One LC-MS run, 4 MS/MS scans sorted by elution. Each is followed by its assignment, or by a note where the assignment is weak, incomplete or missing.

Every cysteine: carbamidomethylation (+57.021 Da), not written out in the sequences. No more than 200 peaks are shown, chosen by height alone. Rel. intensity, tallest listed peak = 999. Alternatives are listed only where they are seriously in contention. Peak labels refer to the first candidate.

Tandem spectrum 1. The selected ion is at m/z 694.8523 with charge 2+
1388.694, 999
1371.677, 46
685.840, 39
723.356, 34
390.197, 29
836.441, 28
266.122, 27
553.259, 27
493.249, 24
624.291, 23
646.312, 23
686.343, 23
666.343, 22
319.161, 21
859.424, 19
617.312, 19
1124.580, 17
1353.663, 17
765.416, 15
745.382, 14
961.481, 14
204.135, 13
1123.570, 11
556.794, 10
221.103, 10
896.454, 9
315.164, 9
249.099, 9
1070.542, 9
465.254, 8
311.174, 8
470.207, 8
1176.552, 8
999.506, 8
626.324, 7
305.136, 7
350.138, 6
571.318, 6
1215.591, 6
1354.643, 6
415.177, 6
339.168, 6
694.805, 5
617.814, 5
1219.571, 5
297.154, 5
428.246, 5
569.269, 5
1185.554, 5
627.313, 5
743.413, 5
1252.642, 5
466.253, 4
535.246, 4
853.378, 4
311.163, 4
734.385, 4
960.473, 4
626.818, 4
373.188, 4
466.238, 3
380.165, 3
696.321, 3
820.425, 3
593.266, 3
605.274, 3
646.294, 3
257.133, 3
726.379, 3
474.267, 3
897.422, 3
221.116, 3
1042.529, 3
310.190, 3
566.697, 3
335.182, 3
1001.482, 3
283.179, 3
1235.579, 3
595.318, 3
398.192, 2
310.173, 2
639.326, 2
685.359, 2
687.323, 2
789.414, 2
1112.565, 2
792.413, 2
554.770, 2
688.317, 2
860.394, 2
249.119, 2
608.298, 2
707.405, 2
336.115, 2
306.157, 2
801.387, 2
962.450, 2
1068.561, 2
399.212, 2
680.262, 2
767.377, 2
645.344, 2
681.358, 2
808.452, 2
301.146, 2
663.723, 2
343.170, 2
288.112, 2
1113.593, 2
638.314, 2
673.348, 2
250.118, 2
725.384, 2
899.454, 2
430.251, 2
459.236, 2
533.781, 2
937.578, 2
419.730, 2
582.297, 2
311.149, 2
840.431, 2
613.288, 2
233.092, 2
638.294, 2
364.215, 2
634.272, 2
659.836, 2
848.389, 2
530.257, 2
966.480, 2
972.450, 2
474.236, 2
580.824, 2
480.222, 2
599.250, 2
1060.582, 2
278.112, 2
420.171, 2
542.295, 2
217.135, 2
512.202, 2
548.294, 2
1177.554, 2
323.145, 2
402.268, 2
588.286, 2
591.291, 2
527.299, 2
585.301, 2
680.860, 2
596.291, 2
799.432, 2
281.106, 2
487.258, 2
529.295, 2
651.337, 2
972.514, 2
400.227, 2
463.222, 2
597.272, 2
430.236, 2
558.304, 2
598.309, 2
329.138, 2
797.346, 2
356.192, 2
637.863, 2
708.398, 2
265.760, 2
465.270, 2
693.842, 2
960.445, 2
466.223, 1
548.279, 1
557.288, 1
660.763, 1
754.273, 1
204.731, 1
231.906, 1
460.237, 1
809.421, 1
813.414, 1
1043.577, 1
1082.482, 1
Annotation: y2 (204.135), b2-NH3 (249.099), b2 (266.122), y3-H2O (301.146), b3-H2O (305.136), y3 (319.161), b3 (323.145), internal-QGGI (356.192), b4 (380.165), y4 (390.197), a5 (465.254), b5 (493.249), y10++ (533.781), y5-H2O (535.246), y5 (553.259), a6 (596.291), b12-NH3++ (613.288), y12-H2O++ (617.312), y12-H2O++ iso1 (617.814), b6 (624.291), y12++ (626.324), y6 (666.343), prec-H2O++ (685.840), prec-H2O++ iso1 (686.343), b7 (723.356), y7 (765.416), a8 (808.452), b8 (836.441), y8 (896.454), b9 (999.506), b10 (1070.542), y11 (1123.570), b11 (1185.554), prec (1388.694)
Putative peptide: HQGGIMVLYADGK - near certain, 99%
Modifications: none
Probable co-eluting peptide: LSNLTNVGDLEGR (2+, m/z 694.36): b3 (315.164), b4 (428.246), y4 (474.267), b5 (529.295), y6 (646.312), y7 (745.382), b8 (799.432), y8 (859.424), y9 (960.473)

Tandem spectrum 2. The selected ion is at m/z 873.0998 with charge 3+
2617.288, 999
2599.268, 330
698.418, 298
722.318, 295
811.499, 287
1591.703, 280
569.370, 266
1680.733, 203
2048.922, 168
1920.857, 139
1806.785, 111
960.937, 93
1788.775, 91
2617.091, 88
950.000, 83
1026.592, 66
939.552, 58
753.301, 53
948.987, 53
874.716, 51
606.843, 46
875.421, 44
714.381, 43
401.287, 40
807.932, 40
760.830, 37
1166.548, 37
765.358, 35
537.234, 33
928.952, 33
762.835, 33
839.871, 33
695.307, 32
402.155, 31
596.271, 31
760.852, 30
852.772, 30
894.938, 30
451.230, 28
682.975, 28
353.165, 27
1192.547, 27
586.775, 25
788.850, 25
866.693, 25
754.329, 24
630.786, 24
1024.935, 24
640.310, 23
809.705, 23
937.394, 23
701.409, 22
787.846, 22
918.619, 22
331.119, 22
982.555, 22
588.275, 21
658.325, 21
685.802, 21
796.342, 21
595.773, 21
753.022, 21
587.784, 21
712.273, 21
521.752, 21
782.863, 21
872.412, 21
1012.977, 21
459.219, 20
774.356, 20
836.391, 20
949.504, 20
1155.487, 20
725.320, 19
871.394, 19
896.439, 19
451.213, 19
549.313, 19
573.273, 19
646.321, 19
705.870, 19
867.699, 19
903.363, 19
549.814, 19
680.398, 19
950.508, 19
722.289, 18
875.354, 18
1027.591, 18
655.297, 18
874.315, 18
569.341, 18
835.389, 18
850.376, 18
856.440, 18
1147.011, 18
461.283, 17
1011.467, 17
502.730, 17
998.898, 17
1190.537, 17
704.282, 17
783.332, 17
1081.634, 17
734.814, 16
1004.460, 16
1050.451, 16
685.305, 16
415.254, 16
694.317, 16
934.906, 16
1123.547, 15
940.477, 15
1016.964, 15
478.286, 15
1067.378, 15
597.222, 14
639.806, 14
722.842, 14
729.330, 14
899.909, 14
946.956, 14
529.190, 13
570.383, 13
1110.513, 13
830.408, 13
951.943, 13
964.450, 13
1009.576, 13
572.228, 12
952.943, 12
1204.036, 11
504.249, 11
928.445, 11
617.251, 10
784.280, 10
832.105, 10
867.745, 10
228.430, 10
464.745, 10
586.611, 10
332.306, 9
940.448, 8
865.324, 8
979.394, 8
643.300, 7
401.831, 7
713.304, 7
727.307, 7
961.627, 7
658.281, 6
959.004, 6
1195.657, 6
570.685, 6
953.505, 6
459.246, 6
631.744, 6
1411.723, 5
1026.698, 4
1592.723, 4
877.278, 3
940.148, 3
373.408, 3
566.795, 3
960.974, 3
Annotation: y3 (401.287), y8-H2O++ (461.283), b9++ (502.730), b4 (504.249), b10-H2O++ (537.234), y10++ (549.313), y10++ iso1 (549.814), y5 (569.370), b5-H2O (573.273), b11-H2O++ (586.775), b11++ (595.773), b11++ iso1 (596.271), b12-NH3++ (630.786), y6-H2O (680.398), b13-NH3++ (695.307), y6 (698.418), y13-NH3++ (705.870), y13++ (714.381), b6 (722.318), b14++ (760.830), b15-NH3++ (787.846), b15++ (796.342), y7 (811.499), b16++ (839.871), y8 (939.552), b9-CH4SO (940.448), b18-NH3++ (951.943), b9 (1004.460), y9-NH3 (1009.576), y9 (1026.592), y9 iso1 (1027.591), b11 (1190.537), b15 (1591.703), b17-H2O (1788.775), b17 (1806.785), b19 (2048.922), prec (2617.288)
Putative peptide: KLDM(ox)SMPGQSVSENASQIEPALIR - likely, 75%; else KLDMSM(ox)PGQSVSENASQIEPALIR - long shot, 10%

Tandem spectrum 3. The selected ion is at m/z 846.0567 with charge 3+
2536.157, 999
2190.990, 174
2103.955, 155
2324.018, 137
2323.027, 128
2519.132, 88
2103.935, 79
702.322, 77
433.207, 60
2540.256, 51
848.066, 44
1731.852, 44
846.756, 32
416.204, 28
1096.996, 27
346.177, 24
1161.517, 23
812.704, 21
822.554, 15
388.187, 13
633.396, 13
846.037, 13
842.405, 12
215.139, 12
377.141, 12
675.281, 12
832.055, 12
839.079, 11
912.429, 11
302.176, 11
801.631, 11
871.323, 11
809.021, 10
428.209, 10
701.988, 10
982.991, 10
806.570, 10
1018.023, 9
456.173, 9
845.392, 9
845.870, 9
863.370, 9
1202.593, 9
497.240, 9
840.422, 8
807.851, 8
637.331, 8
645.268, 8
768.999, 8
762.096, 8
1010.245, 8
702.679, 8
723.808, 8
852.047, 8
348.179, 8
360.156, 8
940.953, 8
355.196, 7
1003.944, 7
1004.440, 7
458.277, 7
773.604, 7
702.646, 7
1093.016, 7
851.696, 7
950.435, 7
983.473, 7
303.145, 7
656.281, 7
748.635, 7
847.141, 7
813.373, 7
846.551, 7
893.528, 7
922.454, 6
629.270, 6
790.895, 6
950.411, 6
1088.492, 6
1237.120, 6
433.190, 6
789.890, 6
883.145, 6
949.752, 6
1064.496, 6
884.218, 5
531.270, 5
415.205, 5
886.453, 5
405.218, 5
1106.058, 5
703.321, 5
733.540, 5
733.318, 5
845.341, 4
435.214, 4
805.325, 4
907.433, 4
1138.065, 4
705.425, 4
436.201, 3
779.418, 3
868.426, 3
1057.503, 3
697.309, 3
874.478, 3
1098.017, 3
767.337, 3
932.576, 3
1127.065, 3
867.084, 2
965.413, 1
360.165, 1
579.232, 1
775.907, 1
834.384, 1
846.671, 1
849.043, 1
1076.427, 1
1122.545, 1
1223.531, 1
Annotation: b2 (215.139), b3 (346.177), a4 (405.218), b4-H2O (415.205), b4 (433.207), b7 (805.325), b15++ (807.851), b18++ (950.411), y20++ (1161.517), y15 (1731.852), y18 (2103.955), y19 (2190.990), prec (2536.157)
Putative peptide: TLMSPDCPGGSRPEEGVEWLYR - toss-up, 60%

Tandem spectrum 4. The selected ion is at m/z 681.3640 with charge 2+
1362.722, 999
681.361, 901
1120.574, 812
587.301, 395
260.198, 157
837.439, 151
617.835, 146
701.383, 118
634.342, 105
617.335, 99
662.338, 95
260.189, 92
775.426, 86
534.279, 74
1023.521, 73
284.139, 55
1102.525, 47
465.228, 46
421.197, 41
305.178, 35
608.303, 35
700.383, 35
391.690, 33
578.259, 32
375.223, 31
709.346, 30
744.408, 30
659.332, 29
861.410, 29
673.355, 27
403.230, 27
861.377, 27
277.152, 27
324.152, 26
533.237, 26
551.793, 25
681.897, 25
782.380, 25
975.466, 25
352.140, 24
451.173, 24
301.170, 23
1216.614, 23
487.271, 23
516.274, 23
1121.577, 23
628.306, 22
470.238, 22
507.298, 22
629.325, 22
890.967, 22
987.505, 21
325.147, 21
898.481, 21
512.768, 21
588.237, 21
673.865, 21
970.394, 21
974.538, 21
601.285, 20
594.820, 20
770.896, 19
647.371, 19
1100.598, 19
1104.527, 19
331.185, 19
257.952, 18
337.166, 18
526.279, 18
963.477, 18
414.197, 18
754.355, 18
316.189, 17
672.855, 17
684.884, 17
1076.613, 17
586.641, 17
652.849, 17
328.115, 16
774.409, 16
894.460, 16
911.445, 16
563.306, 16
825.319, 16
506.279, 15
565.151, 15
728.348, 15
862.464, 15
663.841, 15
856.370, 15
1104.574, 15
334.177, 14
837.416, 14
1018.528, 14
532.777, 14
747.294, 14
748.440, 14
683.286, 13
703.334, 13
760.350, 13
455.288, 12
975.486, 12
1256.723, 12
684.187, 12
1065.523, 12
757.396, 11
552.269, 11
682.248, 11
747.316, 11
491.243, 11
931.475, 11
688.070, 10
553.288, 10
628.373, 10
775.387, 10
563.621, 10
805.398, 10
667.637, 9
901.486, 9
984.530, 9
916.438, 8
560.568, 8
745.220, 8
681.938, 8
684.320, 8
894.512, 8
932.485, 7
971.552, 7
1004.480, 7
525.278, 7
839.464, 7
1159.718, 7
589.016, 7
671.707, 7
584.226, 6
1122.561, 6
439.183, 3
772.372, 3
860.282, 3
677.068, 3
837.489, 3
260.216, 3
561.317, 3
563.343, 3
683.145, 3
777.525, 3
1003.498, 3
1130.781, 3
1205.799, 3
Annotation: y2 (260.198), internal-PW (284.139), internal-PDD (328.115), y3 (375.223), internal-PWH (421.197), b5 (525.278), internal-LPWH (534.279), y9-H2O++ (551.793), y9-NH3++ (552.269), y5 (587.301), b11++ (608.303), y10++ (617.335), y10++ iso1 (617.835), a6 (634.342), y11++ (652.849), b6 (662.338), prec-NH3++ (672.855), prec-NH3++ iso1 (673.355), prec++ (681.361), y6 (700.383), b7 (775.426), y7 (837.439), b9 (987.505), y8 (1023.521), b10 (1102.525), y9 (1120.574), y9 iso1 (1121.577), y10-NH3 (1216.614)
Putative peptide: GALPWHLPDDLK - near certain, 99%
Modifications: none

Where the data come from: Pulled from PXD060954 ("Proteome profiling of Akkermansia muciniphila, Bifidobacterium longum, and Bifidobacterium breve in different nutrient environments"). The sample material stems from Akkermansia muciniphila ATCC BAA-835. Recorded for this sample: strain: ATCC BAA-835; treatment: monoculture; medium: BHI base medium; material: cell pellet; time: 24 h. Cleaved with trypsin. Spectra were acquired on timsTOF Pro.